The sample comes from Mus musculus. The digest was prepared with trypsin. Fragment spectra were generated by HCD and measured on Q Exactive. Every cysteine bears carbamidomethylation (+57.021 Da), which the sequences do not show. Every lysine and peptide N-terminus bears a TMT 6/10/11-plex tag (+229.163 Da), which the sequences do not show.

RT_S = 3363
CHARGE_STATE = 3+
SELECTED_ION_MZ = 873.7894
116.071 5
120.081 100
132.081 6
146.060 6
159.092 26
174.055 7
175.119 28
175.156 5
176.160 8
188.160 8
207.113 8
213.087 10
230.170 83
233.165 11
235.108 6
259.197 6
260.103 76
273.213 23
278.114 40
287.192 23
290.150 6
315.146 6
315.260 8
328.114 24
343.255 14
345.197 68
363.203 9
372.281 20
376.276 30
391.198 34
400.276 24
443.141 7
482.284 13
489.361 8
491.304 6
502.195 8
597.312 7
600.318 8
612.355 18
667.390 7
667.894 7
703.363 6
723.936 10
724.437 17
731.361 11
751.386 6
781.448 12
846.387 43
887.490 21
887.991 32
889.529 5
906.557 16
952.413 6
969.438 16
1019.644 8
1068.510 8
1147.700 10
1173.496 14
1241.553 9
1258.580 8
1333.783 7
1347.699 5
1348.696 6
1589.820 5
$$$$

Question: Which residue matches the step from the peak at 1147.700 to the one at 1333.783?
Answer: Delta = 186.083; match: tryptophan (W) (residue mass 186.079).

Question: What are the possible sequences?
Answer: DPTGMDPDDIWQLSSSLKR (prob. 99%)

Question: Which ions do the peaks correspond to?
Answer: {"159.092": "imm(W)", "175.119": "y1", "230.170": "cleaved tag", "328.114": "internal DPD", "345.197": "b1", "443.141": "internal DPDD", "502.195": "internal PTGMD", "600.318": "b4", "667.390": "y9++", "667.894": "y9++ isotope", "703.363": "a5", "723.936": "y10++", "724.437": "y10++ isotope", "731.361": "b5", "781.448": "y11++", "846.387": "b6", "887.490": "y13++", "887.991": "y13++ isotope", "889.529": "y6-NH3", "906.557": "y6", "1019.644": "y7", "1147.700": "y8", "1173.496": "b9", "1333.783": "y9"}

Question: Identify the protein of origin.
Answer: Signal peptidase complex subunit 2 (Spcs2, Q9CYN2), residues 147 to 165.